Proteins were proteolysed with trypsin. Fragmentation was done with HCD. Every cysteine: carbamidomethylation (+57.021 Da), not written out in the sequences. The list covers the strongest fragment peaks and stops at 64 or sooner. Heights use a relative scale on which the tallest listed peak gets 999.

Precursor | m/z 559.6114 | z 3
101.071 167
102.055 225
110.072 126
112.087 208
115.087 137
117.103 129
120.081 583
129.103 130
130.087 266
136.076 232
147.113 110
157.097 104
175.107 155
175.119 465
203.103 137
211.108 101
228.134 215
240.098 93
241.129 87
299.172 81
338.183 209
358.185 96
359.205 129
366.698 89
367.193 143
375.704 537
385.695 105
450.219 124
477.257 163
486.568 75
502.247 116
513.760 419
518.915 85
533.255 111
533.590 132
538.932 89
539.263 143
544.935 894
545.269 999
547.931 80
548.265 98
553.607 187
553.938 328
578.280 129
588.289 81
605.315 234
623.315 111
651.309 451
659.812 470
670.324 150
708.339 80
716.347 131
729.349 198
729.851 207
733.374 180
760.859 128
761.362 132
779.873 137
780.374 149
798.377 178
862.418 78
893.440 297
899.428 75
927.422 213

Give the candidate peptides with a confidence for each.
TTRYEFEQQRYR
Est. probability: 99%

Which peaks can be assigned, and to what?
101.071 imm(Q), 102.055 imm(E), 112.087 imm(R-NH3), 120.081 imm(F), 136.076 imm(Y), 175.107 a2, 175.119 y1, 203.103 b2, 338.183 y2, 359.205 b3, 367.193 y5-NH3++, 375.704 y5++, 477.257 y3-NH3, 513.760 y7++, 553.607 precursor-H2O+++, 553.938 precursor-NH3+++, 578.280 y8++, 605.315 y4-NH3, 623.315 a5, 651.309 b5, 659.812 y9++, 670.324 b10++, 729.349 y10-NH3++, 729.851 y10-NH3++ isotope, 733.374 y5-NH3, 779.873 y11-NH3++, 780.374 b6-H2O, 798.377 b6, 862.418 y6-NH3, 899.428 a7, 927.422 b7

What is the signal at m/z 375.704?
m/z 375.704 is y5++: the last 5 residues (QQRYR), charge 2+.

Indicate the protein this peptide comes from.
NAD kinase 2, mitochondrial (NADK2, Q4G0N4), residues 77 to 88.

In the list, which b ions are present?
b2, b3, b5, b6, b7 and b10.

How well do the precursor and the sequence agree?
Theory gives m/z 559.6095; the error is then +3.4 ppm.